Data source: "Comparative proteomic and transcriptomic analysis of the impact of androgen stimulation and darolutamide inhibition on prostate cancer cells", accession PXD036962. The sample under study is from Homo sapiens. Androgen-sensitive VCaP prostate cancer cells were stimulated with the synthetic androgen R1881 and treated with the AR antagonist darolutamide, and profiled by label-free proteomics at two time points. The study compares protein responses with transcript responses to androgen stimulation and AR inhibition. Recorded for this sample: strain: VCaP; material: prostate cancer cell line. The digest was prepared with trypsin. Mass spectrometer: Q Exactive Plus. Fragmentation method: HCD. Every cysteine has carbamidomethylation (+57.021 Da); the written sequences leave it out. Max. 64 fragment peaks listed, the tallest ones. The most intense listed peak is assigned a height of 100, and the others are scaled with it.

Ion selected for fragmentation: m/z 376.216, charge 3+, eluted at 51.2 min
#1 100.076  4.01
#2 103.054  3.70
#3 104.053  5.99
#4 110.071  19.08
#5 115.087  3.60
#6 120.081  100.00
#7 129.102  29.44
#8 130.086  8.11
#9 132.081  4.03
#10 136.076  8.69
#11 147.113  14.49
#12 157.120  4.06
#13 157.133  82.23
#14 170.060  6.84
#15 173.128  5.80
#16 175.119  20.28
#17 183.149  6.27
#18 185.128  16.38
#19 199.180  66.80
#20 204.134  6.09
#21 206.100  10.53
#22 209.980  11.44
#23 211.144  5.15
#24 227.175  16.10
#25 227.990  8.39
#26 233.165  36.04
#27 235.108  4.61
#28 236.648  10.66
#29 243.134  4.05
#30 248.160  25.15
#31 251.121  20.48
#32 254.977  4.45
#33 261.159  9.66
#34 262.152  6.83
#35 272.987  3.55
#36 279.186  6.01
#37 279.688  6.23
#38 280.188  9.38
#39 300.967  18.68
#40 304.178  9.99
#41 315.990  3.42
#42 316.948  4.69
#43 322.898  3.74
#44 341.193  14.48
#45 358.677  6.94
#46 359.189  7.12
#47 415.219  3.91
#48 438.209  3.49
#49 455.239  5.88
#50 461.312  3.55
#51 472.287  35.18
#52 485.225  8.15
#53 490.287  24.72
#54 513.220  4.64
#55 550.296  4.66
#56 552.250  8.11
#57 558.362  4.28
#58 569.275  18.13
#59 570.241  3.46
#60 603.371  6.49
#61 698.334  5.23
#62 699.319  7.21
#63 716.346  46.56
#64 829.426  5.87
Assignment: AILIFNNHGK (0.99)
Mods: none; Elemental formula: C52H83N15O13; Bond coverage: 8 of 9; Protein: AP-3 complex subunit sigma-1 (AP3S1, Q92572); Location: 4-13; Species: Homo sapiens; Neutral mass: 1125.626 Da; Residues the ladder does not order: A1-I2
Marked peaks: H immonium at 110.071, F immonium at 120.081, y1-H2O at 129.102, y1-NH3 at 130.086, y1 at 147.113, a2 at 157.133, b2 at 185.128, int(IL-CO) at 199.180, y2 at 204.134, int(IL) at 227.175, int(IF-CO) at 233.165, int(IF) at 261.159, y3 at 341.193, y6(2+) at 358.677, y7(2+) at 415.219, y4-NH3 at 438.209, y4 at 455.239, int(FNNH) at 513.220, y5-NH3 at 552.250, b5 at 558.362, y5 at 569.275, y6-NH3 at 699.319, y6 at 716.346, y7 at 829.426